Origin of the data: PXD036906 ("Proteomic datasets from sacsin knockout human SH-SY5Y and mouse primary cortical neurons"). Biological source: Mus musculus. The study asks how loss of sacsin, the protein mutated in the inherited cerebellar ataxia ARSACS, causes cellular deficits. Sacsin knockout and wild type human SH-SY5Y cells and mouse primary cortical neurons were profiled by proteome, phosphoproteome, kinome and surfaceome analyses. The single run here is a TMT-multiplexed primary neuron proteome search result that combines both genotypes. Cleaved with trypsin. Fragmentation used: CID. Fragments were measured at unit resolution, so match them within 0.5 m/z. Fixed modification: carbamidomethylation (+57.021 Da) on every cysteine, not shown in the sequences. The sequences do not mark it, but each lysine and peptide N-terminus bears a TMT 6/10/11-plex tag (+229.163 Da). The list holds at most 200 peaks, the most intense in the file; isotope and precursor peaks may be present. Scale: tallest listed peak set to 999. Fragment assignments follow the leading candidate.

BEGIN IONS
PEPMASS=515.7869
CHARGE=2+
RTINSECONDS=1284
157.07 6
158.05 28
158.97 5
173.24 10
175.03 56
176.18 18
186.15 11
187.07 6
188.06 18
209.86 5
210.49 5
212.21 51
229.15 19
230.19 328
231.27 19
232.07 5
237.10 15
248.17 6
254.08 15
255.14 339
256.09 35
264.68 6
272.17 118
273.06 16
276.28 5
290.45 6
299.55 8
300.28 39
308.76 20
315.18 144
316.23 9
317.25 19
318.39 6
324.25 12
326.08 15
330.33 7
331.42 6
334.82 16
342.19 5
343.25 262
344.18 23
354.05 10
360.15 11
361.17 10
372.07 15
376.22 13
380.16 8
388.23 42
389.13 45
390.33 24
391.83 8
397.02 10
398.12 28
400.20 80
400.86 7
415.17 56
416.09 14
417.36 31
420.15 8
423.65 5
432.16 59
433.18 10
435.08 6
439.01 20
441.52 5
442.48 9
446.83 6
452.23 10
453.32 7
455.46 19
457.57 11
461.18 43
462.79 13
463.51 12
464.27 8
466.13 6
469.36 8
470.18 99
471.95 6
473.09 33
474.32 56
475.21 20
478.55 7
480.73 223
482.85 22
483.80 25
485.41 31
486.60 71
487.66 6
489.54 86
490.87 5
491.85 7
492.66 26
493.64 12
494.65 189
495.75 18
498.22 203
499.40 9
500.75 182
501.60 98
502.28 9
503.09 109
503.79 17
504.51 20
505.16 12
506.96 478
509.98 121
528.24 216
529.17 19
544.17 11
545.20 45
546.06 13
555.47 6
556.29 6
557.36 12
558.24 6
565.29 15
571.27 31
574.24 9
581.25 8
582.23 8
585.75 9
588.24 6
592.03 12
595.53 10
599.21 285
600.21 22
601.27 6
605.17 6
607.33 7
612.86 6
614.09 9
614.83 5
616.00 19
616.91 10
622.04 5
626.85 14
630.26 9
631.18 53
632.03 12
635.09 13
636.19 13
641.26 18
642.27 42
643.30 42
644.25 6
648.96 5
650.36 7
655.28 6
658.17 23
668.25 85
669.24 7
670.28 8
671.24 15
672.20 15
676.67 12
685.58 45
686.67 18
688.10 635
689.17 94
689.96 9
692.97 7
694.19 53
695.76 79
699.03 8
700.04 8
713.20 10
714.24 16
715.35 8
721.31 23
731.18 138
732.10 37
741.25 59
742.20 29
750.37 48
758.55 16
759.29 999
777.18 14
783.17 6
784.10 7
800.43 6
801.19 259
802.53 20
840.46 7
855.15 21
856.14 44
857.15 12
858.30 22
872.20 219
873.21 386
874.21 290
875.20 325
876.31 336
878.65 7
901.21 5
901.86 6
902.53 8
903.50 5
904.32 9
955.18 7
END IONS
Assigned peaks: 175.03 [y1], 272.17 [y2], 432.16 [y3], 503.09 [y4], 631.18 [y5], 688.10 [y6], 343.25 [b1], 400.20 [b2], 528.24 [b3], 599.21 [b4], 759.29 [b5], 158.05 [y1-17], 415.17 [y3-17], 741.25 [b5-18], 315.18 [a1], 506.96 [prec-18^2], 416.09 [y3-17 isotope], 433.18 [y3 isotope], 529.17 [b3 isotope], 600.21 [b4 isotope], 632.03 [y5 isotope], 689.17 [y6 isotope]
ID: LGQACPR
Conf.: 99%
Also possible: none
PTMs: only the fixed ones | Molecular formula: C40[13C]4H76N13[15N]O12S | Error: +0.0 ppm | Share of listed intensity explained: 37% | Protein match: Neuron navigator 3 (Nav3, Q80TN7) | Species: Mus musculus